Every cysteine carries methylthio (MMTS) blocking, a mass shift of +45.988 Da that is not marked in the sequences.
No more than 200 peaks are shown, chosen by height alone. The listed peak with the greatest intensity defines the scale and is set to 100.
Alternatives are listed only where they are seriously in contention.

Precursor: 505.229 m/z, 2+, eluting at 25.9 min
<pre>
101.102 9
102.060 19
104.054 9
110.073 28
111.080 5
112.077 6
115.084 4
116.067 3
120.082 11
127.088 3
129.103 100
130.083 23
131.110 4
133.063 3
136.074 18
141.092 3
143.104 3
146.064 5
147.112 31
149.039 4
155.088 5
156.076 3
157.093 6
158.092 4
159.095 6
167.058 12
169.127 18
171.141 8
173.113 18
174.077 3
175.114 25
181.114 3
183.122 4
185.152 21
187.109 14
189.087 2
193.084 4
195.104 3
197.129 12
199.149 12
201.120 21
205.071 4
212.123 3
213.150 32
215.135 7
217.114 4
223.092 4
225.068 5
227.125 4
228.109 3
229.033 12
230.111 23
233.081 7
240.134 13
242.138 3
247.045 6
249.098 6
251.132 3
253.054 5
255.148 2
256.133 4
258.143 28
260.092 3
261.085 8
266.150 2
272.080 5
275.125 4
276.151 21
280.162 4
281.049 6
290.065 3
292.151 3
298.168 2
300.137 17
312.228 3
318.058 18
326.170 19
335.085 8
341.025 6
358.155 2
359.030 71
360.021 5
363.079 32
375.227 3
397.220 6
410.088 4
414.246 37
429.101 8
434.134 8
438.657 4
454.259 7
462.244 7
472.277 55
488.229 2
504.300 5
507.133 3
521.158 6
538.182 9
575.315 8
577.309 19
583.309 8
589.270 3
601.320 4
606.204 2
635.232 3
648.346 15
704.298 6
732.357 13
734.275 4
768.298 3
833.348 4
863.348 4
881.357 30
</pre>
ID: KCMEPVEK
Confidence in the match: firm
Modifications: only the fixed ones; Matched intensity: 30%; Order not fixed by the main ion series: none
Interpreted peaks:
mz,ion
104.054,immonium M
129.103,y1-H2O
147.112,y1
258.143,y2-H2O
260.092,b2-H2O
261.085,b4-NH3²⁺
276.151,y2
326.170,int. EPV
375.227,y3
410.088,int. CME
454.259,y4-H2O
472.277,y4
521.158,b4-NH3
538.182,b4
583.309,y5-H2O
601.320,y5
635.232,b5
732.357,y6
863.348,b7
881.357,y7

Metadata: The sample was sourced from Solanum tuberosum. The study compares tuber proteomes of potato cultivars and diploid Solanum hybrid clones that are highly resistant or susceptible to the soft-rot bacterium Dickeya solani. Tubers were wounded and inoculated with bacteria, mock-inoculated with water, or left intact, and sampled 8 hours later for label-free proteomics. Sample conditions: material: tuber tissue. Peptides were produced with trypsin as the protease. The instrument in this experiment was Q Exactive.